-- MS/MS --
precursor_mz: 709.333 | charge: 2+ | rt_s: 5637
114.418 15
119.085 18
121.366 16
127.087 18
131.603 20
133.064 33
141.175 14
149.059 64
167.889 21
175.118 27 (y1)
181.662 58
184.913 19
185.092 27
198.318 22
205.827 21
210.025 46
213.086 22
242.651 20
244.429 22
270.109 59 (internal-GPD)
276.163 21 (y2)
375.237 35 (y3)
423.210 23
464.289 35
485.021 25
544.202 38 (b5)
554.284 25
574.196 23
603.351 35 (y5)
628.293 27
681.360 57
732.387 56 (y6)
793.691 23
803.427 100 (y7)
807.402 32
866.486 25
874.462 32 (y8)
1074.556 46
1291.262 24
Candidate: (pyro)-QYGPDAAELDVTR
Assignment confidence: 0.99
Theoretical neutral mass: 1416.6521 Da | Backbone bonds with an ion: 7 of 12 | Species: Mycobacterium tuberculosis | Order not fixed by the main ion series: Q1-D5, L9-D10

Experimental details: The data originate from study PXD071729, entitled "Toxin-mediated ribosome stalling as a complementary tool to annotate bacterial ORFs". The sample analysed here came from Mycobacterium tuberculosis H37Rv. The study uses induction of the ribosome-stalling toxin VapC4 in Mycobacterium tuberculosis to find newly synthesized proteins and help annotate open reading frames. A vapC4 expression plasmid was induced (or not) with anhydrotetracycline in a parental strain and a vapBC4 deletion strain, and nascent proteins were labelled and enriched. Protease for the digest: trypsin. Acquisition was done on Orbitrap Eclipse.